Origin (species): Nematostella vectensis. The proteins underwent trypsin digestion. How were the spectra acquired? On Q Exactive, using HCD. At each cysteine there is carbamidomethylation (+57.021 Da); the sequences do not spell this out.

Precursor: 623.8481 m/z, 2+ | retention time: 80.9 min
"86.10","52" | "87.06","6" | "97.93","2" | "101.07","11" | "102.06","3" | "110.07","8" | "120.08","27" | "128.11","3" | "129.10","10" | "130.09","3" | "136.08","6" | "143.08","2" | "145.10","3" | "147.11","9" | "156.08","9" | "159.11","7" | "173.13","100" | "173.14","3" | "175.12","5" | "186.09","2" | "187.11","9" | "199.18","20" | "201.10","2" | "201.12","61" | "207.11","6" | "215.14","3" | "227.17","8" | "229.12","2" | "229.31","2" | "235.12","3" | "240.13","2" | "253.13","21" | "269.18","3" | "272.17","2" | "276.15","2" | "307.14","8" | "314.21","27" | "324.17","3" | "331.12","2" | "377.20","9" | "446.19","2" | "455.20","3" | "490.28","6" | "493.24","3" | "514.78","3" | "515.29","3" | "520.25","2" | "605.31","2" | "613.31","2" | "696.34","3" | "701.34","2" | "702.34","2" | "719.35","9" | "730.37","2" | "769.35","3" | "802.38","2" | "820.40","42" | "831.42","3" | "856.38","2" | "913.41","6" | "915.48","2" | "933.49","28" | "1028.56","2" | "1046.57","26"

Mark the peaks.
y1: 147.11
y2: 276.15
y3: 377.20
y4: 490.28
y5: 605.31
y6: 719.35
y7: 820.40
y8: 933.49
y9: 1046.57
b2: 201.12
b3: 314.21
y1-H2O: 129.10
y1-NH3: 130.09
y8-H2O: 915.48
y9-H2O: 1028.56
y9-H2O²⁺: 514.78
a2: 173.13
int(IL-CO): 199.18
int(LT): 215.14
int(IL): 227.17
int(DL): 229.12
int(TND): 331.12
Imm-L/I: 86.10
Imm-N: 87.06
Imm-E: 102.06
y9-H2O²⁺ M+1: 515.29

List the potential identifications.
1. SILLTNDLTEK, 0.99

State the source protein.
NIF3-like protein 1 (NEMVEDRAFT_v1g187611, A7SAJ3), residues 39 to 49.

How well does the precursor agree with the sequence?
The error is 0.0 ppm, given a calculated m/z of 623.8481.